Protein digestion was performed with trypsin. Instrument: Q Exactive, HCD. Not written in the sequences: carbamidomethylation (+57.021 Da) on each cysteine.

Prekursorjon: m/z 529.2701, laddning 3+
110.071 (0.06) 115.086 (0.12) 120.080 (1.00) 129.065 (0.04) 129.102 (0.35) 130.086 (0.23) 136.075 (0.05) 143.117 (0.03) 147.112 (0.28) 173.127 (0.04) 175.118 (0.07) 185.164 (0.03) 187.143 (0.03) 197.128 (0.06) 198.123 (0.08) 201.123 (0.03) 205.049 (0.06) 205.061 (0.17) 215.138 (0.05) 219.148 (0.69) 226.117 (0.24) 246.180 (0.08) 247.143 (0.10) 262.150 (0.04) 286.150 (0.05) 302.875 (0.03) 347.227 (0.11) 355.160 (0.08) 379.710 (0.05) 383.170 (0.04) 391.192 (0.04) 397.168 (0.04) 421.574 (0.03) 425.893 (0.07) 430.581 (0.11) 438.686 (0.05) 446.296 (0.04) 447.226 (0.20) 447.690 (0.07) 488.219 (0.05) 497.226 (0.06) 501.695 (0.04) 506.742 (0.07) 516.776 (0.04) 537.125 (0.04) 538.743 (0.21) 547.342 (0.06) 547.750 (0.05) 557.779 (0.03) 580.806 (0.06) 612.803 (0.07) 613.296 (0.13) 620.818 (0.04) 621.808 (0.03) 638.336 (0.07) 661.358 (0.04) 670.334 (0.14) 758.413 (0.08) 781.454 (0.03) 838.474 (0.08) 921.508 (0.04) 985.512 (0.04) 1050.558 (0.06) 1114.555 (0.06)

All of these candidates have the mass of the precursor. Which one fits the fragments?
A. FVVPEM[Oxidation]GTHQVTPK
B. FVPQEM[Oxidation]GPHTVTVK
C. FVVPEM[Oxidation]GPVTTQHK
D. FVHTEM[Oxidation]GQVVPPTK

B - FVPQEM[Oxidation]GPHTVTVK. The matched b and y ions number 3 for A, 13 for B, 3 for C and 3 for D.

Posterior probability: 99%
Fragment assignments:
imm H	110.071
imm F	120.080
y1-H2O+	129.102
y1-NH3+	130.086
y1+	147.112
int(TV-CO)	173.127
int(VP)	197.128
int(PQ-CO)	198.123
int(TV)	201.123
int(M[Oxidation]G)	205.061
y4-NH3++	215.138
a2+	219.148
int(PQ)	226.117
y2+	246.180
b2+	247.143
y3+	347.227
int(PQE)	355.160
y4+	446.296
y12+++	447.226
y5+	547.342
y10++	557.779
y11-H2O++	612.803
y11-NH3++	613.296
y11++	621.808
y12-CH4SO++	638.336
y12++	670.334
y7+	781.454
y8+	838.474
y9-CH4SO+	921.508
y9+	985.512
y10-CH4SO+	1050.558
y10+	1114.555